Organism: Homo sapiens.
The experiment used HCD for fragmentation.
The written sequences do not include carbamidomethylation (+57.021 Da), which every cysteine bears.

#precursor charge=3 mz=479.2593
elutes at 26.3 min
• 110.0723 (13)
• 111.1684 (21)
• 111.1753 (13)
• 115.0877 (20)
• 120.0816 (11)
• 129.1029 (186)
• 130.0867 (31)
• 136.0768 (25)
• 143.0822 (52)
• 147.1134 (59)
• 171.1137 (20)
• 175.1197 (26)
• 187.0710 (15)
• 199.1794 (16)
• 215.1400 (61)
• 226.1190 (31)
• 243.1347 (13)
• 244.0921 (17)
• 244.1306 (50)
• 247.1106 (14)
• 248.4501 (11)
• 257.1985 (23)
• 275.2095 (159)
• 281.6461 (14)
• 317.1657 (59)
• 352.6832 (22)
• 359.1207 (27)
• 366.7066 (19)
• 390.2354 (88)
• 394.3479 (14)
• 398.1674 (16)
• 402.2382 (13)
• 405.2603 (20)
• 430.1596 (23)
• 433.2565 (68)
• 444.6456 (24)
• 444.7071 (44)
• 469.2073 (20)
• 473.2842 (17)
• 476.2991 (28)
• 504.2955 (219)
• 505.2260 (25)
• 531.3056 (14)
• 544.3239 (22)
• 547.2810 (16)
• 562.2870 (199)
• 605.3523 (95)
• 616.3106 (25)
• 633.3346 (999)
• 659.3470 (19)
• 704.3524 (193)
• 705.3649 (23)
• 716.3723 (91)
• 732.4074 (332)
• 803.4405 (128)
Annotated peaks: {"147.1134": "y1", "275.2095": "y2", "390.2354": "y3", "562.2870": "y5", "281.6461": "y5(2+)", "704.3524": "y7", "352.6832": "y7(2+)", "433.2565": "b3", "504.2955": "b4", "633.3346": "b5", "732.4074": "b6", "366.7066": "b6(2+)", "803.4405": "b7", "129.1029": "y1-H2O", "130.0867": "y1-NH3", "257.1985": "y2-H2O", "244.1306": "y4-H2O(2+)", "616.3106": "b5-NH3", "405.2603": "a3", "476.2991": "a4", "115.0877": "int(AA-CO)", "143.0822": "int(AA)", "171.1137": "int(VA)", "244.0921": "int(AGD)", "359.1207": "int(AGDD)", "136.0768": "immonium Y"}
Candidate: RYLAEVAAGDDKK (confident, 99%)
Modifications: none
Elemental formula: C62H102N18O21
Theoretical neutral mass: 1434.7467 Da
Intensity explained: 80%
Bonds covered: 9 of 12
Taxon: Homo sapiens
Observed mass: 1434.756 Da